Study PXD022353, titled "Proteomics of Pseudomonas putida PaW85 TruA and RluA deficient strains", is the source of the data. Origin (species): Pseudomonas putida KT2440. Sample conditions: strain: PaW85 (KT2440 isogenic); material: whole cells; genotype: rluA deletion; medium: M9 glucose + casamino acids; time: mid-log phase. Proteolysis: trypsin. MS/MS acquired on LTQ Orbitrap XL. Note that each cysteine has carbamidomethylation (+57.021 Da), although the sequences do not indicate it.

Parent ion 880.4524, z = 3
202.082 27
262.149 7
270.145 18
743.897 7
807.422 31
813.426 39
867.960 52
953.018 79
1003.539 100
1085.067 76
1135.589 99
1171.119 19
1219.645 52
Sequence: SNPATYTGIFTPIRELFSGVPESR
Est. probability: 45%
Next best: SNPATYTGLFTPIRELFSGVPESR (confidence 45%)
Precursor neutral mass: 2638.335 Da
Peak assignments under the best match:
202.082 27 b2
262.149 7 y2
270.145 18 int PAT
743.897 7 y13++
807.422 31 ?
813.426 39 y22+++
867.960 52 y15++
953.018 79 y17++
1003.539 100 y18++
1085.067 76 y19++
1135.589 99 y20++
1171.119 19 y21++
1219.645 52 y22++